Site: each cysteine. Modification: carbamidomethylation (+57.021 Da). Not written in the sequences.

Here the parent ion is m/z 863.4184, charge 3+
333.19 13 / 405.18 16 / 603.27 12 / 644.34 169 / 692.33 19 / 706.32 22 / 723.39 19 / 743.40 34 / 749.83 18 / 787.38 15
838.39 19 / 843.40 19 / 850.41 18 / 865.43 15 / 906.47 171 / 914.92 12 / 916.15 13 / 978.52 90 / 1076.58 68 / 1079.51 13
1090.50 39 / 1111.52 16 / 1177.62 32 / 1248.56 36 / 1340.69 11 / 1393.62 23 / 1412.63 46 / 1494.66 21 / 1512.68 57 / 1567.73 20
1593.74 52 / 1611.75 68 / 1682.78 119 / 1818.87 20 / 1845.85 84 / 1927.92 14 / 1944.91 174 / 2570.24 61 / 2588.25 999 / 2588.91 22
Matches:
1) KTHIQDN(deam)HDGTYTVAYVPDVTGR | 90%
PTMs: deamidation on N7
Theoretical neutral mass: 2587.2303 Da
Bonds covered: 11 of 22
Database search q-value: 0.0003
Taxon: Homo sapiens
Precursor neutral mass: 2587.233 Da
Order taken from the database: K1-H3, I4-D6, N7-D9, G10-T11, P18-V20, T21-R23
Peak labels: 333.19 -> y3+ | 644.34 -> y6+ | 706.32 -> b12++ | 723.39 -> b6+ | 743.40 -> y7+ | 906.47 -> y8+ | 914.92 -> b16-NH3++ | 1076.58 -> y10+ | 1090.50 -> b9+ | 1111.52 -> y20++ | 1177.62 -> y11+ | 1248.56 -> b11+ | 1340.69 -> y12+ | 1393.62 -> b12-H2O+ | 1494.66 -> b13-H2O+ | 1512.68 -> b13+ | 1593.74 -> b14-H2O+ | 1611.75 -> b14+ | 1682.78 -> b15+ | 1845.85 -> b16+ | 1944.91 -> b17+ | 2588.25 -> precursor+

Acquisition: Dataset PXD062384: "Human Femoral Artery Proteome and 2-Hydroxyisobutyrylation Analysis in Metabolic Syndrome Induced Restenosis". Biological source: Homo sapiens. The protease used was trypsin. The instrument in this experiment was timsTOF Pro. Peaks come from MaxQuant's processed lists, in which most multiply charged fragments are given as 1+.